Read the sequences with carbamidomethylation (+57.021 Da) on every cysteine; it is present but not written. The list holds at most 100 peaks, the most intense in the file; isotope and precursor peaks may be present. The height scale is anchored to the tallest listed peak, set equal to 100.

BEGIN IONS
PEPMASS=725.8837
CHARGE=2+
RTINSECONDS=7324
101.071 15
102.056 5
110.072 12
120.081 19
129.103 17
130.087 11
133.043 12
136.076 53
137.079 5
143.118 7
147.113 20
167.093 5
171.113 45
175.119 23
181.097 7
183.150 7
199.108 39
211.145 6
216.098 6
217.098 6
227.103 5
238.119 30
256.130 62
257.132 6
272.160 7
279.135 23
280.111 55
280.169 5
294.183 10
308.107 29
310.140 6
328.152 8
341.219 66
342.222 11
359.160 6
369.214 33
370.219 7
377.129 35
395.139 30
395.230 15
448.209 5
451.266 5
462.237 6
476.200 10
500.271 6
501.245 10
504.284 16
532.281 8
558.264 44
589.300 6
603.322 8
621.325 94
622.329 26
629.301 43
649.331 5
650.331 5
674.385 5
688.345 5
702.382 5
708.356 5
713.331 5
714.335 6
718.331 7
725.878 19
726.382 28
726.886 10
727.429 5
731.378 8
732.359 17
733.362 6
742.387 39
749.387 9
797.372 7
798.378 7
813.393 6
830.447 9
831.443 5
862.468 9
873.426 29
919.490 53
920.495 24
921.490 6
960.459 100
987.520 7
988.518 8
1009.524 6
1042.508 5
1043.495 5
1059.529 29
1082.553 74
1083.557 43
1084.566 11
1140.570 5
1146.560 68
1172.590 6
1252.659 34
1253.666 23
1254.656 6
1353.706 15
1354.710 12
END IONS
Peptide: PTGIYGLQPETFK (confident)
Mods: none
Molecular formula: C68H103N15O20
Calculated monoisotopic mass: 1449.7504 Da
Share of listed intensity explained: 55%
Bond coverage: 11 of 12
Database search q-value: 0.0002
From protein: Large ribosomal subunit protein mL37 (MRPL37, Q5ZI69)
Position in protein: 406-418
Organism: Gallus gallus
Precursor neutral mass: 1449.753 Da
Residues the ladder does not order: P9-E10
Fragment annotation:
m/z 101.071: Q immonium
m/z 102.056: E immonium
m/z 120.081: F immonium
m/z 129.103: y1-H2O
m/z 130.087: y1-NH3
m/z 136.076: Y immonium
m/z 137.079: Y immonium isotope
m/z 147.113: y1
m/z 171.113: a2
m/z 181.097: b2-H2O
m/z 199.108: b2
m/z 227.103: internal-PE
m/z 238.119: b3-H2O
m/z 256.130: b3
m/z 257.132: b3 isotope
m/z 272.160: internal-TGI
m/z 294.183: y2
m/z 310.140: internal-PET-H2O
m/z 328.152: internal-PET
m/z 341.219: a4
m/z 342.222: a4 isotope
m/z 369.214: b4
m/z 370.219: b4 isotope
m/z 395.230: y3
m/z 462.237: internal-YGLQ
m/z 504.284: a5
m/z 532.281: b5
m/z 589.300: b6
m/z 621.325: y5
m/z 622.329: y5 isotope
m/z 674.385: a7
m/z 702.382: b7
m/z 731.378: y6-H2O
m/z 732.359: y6-NH3
m/z 733.362: y6-NH3 isotope
m/z 749.387: y6
m/z 830.447: b8
m/z 831.443: b8 isotope
m/z 862.468: y7
m/z 919.490: y8
m/z 920.495: y8 isotope
m/z 1082.553: y9
m/z 1083.557: y9 isotope
m/z 1084.566: y9 2nd isotope
m/z 1252.659: y11
m/z 1253.666: y11 isotope
m/z 1353.706: y12
m/z 1354.710: y12 isotope

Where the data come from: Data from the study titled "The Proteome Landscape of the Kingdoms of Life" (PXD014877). A survey of the proteomes of about 100 taxonomically diverse organisms from all kingdoms of life (bacteria, archaea, protists, fungi, plants, animals), measured with one standardized workflow using a microstructured chromatography column. Eukaryotic digests were split into 8 high-pH reversed-phase fractions, while prokaryotes were measured as single runs. The data are used to compare proteome composition across species and to train peptide property prediction. Sample conditions: organism: Gallus gallus; fraction: high-pH fraction 7. Enzymatic digestion was performed using trypsin. Precursors were fragmented using HCD; instrument: Q Exactive.